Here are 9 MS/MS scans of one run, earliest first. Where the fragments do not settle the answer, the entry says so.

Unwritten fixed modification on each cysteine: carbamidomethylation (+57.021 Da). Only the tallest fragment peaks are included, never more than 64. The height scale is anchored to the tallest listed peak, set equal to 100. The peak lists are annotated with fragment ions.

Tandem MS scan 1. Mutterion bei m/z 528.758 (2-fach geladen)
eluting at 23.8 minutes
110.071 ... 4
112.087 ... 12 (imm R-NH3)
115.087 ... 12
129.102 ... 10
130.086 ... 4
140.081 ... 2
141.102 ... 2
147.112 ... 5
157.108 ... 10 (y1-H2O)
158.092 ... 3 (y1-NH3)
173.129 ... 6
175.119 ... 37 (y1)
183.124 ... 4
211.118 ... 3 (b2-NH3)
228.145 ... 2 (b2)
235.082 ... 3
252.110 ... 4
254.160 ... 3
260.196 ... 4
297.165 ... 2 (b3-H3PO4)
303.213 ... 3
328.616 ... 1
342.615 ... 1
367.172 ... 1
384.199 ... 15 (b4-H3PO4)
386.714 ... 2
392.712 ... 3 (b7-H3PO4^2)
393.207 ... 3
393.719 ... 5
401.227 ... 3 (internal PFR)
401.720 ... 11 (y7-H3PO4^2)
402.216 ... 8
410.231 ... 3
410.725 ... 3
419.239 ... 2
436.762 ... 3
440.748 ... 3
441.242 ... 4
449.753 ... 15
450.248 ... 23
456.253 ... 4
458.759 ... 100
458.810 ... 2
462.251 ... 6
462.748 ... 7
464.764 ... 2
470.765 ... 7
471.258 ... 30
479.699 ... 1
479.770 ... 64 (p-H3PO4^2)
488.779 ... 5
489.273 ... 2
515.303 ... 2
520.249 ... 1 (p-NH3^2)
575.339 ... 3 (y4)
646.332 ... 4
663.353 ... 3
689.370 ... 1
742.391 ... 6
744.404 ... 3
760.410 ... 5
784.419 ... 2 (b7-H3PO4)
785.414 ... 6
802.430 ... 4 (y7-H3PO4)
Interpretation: RAS(ph)SPFRR
Est. probability: 0.75
Not ruled out: RASS(ph)PFRR [0.20]

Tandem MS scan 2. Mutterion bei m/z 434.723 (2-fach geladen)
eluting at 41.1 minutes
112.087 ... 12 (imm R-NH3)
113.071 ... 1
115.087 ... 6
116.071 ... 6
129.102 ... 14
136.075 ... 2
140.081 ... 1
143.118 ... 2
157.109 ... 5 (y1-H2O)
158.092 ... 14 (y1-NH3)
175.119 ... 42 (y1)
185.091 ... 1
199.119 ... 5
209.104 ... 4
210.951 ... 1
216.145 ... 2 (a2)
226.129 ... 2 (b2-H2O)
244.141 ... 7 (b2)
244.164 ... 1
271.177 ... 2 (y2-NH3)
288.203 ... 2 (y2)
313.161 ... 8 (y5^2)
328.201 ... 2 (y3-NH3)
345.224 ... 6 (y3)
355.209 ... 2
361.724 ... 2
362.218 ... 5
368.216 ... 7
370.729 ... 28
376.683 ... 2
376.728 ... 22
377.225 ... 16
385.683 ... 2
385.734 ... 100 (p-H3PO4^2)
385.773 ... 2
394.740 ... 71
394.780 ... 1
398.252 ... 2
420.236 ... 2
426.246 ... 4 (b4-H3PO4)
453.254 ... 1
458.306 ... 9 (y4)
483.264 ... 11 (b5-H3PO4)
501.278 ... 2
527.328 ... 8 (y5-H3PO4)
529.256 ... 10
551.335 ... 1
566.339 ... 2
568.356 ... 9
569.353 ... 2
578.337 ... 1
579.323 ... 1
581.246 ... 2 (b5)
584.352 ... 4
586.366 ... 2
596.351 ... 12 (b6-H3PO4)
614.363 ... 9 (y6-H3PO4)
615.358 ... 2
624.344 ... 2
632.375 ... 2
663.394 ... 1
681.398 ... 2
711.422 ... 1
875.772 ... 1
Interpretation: RSS(ph)IGLR
Est. probability: 0.55
Not ruled out: RS(ph)SIGLR [0.40]

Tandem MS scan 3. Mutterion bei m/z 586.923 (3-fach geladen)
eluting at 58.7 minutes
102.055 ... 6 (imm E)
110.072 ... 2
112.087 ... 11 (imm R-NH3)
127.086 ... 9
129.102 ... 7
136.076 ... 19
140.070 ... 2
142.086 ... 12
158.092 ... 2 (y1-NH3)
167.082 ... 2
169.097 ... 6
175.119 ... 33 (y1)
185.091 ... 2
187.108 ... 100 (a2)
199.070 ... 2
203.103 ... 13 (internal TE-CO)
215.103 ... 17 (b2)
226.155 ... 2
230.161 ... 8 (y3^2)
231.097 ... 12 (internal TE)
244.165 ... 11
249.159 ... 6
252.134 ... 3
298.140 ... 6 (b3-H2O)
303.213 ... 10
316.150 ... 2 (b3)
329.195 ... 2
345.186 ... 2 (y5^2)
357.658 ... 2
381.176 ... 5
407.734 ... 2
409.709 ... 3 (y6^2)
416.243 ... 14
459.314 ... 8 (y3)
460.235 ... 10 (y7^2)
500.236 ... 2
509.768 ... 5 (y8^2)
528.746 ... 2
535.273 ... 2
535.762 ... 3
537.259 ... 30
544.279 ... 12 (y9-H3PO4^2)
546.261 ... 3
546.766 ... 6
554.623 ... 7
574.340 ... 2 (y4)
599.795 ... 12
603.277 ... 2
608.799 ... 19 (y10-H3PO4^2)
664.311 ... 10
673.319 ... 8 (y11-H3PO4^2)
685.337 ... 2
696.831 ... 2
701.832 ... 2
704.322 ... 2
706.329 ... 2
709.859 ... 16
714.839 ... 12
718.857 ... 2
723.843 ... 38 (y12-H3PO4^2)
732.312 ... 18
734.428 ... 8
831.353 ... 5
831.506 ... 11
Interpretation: DVTEES(ph)VTEDDKRR
Est. probability: 0.99
Matched intensity: 53%; Order not fixed by the main ion series: D1-V2, E4-S6, K12-R13

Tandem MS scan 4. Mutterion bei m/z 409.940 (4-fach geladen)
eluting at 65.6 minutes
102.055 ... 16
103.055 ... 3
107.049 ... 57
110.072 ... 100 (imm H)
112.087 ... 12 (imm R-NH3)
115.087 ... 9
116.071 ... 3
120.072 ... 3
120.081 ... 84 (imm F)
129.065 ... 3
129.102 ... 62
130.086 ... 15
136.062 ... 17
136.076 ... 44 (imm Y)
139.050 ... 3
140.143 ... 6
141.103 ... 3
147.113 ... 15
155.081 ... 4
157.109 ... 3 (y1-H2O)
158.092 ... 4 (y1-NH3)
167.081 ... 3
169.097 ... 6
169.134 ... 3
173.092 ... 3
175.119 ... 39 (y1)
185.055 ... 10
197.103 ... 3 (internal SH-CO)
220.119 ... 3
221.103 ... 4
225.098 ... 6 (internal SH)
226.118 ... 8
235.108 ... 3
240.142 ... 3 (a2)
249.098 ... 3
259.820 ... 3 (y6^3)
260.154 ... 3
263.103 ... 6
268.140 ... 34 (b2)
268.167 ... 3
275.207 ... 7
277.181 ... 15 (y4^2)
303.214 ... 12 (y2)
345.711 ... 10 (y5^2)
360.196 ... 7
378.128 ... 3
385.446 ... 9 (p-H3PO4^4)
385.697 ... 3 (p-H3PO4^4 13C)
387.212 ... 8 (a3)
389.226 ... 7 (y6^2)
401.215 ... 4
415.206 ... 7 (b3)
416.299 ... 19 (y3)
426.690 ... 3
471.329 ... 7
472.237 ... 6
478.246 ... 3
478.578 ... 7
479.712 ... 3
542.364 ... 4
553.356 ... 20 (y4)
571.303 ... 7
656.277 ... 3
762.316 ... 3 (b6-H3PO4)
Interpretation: (pyro)-QRFYS(ph)DSHHLKR
Est. probability: 0.75
Not ruled out: (pyro)-QRFY(ph)SDSHHLKR [0.20]

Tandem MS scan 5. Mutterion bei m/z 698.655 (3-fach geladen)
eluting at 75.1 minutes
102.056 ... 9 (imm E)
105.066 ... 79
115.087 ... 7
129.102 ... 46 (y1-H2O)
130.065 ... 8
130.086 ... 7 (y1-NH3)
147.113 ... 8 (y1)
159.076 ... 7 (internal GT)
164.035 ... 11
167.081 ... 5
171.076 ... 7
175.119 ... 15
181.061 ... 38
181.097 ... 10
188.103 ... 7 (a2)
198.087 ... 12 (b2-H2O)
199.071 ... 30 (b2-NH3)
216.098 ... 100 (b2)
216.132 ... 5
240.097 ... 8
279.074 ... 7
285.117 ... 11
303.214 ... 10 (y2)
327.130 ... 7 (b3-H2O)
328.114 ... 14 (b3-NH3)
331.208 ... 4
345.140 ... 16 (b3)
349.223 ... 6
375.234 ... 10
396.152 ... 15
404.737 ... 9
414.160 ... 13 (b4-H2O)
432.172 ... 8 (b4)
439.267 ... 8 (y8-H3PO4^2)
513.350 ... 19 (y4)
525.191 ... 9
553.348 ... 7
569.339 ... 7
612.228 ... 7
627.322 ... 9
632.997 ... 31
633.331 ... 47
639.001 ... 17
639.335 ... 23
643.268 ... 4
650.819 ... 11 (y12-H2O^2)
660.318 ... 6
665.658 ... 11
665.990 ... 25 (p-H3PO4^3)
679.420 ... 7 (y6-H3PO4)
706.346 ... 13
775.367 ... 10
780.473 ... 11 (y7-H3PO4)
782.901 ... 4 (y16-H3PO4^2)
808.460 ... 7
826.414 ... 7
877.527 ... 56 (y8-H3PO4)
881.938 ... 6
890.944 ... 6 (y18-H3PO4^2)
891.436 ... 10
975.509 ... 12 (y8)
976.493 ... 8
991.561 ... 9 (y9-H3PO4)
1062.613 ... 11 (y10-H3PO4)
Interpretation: SQESGGTESAANPTPS(ph)PIRK
Est. probability: 0.65
Not ruled out: SQESGGTESAANPT(ph)PSPIRK [0.35]

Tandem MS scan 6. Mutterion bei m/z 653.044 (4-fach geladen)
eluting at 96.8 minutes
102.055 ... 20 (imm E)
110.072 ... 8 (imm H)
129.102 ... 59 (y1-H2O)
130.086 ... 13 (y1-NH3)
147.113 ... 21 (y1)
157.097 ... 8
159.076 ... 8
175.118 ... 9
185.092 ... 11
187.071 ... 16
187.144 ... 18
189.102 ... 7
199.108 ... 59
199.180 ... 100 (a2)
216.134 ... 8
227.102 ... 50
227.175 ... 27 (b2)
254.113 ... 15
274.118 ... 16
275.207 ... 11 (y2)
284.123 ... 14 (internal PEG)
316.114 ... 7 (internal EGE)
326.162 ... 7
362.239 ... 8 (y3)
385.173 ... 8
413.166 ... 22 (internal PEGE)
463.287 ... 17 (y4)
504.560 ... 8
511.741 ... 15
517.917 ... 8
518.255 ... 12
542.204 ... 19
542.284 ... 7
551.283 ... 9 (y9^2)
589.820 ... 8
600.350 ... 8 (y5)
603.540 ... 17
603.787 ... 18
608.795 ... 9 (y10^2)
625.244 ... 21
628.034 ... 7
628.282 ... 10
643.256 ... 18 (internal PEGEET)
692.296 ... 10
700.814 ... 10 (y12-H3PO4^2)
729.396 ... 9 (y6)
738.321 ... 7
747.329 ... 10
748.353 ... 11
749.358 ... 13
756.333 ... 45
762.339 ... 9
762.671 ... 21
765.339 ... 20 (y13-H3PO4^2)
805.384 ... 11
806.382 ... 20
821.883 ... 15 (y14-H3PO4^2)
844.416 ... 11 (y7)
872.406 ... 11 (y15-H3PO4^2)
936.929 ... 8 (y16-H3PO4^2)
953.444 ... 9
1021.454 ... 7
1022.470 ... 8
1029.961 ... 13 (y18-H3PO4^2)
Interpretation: LLPEGEETLES(ph)DDEKDEHTSKK
Est. probability: 0.99
Matched intensity: 45%; Order not fixed by the main ion series: P3-D12, E14-K15

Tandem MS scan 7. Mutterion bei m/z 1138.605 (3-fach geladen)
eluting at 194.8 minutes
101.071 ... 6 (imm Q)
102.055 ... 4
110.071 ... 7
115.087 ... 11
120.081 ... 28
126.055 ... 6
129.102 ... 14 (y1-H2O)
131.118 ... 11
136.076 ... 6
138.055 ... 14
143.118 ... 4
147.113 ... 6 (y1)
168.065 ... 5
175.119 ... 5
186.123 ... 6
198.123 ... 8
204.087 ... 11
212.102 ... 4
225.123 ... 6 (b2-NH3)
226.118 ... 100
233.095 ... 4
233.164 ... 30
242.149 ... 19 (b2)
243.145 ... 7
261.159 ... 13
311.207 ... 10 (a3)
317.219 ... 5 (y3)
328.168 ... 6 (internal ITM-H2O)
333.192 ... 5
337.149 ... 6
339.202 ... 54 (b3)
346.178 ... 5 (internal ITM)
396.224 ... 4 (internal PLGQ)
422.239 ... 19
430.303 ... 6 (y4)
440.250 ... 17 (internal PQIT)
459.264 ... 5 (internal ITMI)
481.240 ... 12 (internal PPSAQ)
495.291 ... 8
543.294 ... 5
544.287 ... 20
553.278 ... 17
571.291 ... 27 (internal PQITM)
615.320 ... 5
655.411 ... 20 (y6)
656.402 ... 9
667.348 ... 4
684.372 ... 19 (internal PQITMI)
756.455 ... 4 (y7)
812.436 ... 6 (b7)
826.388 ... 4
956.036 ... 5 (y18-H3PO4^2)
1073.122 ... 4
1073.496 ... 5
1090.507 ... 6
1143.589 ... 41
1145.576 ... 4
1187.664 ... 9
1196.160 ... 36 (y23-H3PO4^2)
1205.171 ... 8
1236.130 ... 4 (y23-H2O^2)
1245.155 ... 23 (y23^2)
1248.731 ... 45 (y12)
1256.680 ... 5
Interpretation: LQPQITMIPPSAQPPRTQT(ph)PPLGQTPQLGLK
Est. probability: 0.75
Not ruled out: LQPQITMIPPSAQPPRT(ph)QTPPLGQTPQLGLK [0.15]

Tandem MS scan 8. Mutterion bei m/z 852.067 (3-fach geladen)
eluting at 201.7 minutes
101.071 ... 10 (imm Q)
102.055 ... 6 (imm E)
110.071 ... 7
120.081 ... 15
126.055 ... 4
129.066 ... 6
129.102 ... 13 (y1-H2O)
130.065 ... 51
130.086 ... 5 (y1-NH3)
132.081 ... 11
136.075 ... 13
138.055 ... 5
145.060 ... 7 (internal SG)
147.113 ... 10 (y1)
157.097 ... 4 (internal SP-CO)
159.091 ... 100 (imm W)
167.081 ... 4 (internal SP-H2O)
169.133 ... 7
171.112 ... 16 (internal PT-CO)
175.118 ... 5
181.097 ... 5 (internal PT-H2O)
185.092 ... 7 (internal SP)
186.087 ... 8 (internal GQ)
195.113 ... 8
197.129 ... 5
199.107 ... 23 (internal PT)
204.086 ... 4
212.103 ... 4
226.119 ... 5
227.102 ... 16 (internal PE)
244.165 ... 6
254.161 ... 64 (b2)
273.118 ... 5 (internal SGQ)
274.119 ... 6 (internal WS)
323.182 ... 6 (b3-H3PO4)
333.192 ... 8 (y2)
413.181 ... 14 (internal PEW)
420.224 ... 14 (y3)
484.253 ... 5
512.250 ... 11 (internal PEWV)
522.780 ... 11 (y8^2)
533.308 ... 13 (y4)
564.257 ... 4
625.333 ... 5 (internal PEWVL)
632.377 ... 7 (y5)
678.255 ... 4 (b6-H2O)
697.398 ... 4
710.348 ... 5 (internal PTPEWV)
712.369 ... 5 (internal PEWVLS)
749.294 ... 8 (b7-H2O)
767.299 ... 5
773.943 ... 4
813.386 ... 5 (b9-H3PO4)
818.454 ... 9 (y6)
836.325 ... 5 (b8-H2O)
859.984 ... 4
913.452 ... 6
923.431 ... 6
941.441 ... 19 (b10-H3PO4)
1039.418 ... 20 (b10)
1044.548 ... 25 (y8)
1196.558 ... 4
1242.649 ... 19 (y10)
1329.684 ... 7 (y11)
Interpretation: RPS(ph)TSSASGQWSPTPEWVLSWK
Est. probability: 0.60
Not ruled out: RPSTS(ph)SASGQWSPTPEWVLSWK [0.15]; RPST(ph)SSASGQWSPTPEWVLSWK [0.15]; RPSTSS(ph)ASGQWSPTPEWVLSWK [0.05]

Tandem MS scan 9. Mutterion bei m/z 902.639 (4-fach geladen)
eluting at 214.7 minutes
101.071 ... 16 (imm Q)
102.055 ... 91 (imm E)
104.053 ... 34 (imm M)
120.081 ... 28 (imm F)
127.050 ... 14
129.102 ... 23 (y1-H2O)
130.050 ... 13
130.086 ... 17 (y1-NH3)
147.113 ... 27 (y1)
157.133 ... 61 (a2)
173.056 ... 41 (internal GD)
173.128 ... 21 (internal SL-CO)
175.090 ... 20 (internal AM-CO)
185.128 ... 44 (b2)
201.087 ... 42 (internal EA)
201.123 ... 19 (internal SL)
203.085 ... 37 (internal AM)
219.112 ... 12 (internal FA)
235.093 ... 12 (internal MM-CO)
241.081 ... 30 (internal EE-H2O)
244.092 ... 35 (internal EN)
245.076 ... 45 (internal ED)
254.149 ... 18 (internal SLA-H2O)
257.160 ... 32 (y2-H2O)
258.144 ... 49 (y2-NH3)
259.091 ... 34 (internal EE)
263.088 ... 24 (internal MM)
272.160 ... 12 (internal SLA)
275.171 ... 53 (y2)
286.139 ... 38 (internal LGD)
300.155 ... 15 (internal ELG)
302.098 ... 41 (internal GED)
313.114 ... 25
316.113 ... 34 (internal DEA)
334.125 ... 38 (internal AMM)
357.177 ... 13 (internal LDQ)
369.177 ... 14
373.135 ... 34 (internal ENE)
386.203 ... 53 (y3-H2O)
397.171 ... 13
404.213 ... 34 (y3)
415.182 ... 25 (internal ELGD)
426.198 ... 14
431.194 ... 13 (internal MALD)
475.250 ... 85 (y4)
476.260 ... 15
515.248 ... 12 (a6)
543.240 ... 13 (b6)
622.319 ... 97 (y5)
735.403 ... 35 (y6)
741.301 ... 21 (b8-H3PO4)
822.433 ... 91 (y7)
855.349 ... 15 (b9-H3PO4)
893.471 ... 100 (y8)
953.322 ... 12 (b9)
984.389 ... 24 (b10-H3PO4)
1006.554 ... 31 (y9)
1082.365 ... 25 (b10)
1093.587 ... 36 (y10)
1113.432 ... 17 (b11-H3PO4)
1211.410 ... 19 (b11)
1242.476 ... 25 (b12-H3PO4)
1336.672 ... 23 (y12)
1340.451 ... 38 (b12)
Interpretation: ALGGEDS(ph)ENEEELGDEAMMALDQSLASLFAEQK
Est. probability: 0.99
Matched intensity: 95%; Order not fixed by the main ion series: A1-L2, G3-D6, S7-N9, L13-L21, D22-Q23

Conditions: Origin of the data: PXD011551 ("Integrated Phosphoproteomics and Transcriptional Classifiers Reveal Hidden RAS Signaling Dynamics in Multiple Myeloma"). Biological source: Homo sapiens. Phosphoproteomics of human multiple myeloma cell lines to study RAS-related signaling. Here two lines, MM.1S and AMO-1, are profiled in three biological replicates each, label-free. Experimental condition: health: multiple myeloma; strain: AMO-1; extract: phosphopeptide enrichment (Fe3+-IMAC). Digestion enzyme: trypsin. Setup: Q Exactive Plus, HCD.